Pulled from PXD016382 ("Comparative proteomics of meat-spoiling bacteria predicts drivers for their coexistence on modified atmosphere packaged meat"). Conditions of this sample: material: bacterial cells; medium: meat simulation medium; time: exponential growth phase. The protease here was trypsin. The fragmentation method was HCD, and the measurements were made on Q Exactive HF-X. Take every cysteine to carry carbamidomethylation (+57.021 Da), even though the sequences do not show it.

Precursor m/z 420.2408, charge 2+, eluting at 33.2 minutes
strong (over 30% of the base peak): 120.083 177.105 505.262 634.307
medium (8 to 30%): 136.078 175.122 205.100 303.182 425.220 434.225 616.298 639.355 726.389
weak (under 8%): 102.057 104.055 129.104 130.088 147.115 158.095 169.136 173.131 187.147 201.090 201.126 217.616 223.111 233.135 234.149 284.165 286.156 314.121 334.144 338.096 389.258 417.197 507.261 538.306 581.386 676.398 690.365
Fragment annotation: [(175.122, "y1 +R"), (425.220, "y3 +YS"), (538.306, "y4 +L"), (639.355, "y5 +T"), (726.389, "y6 +S"), (201.126, "b2 +LS"), (158.095, "y1-NH3"), (284.165, "b3-H2O"), (173.131, "a2"), (136.078, "imm Y")]
Candidates, best first:
#1 LSTLYSR (near certain, 99%)
Molecular formula: C37H62N10O12; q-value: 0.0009; Order not fixed by the main ion series: Y5-S6
Likely also present: GFEAMGAR (2+, m/z 419.70): b2 205.100, y3 303.182, b3 334.144, y4 434.225, y5 505.262, y6 634.307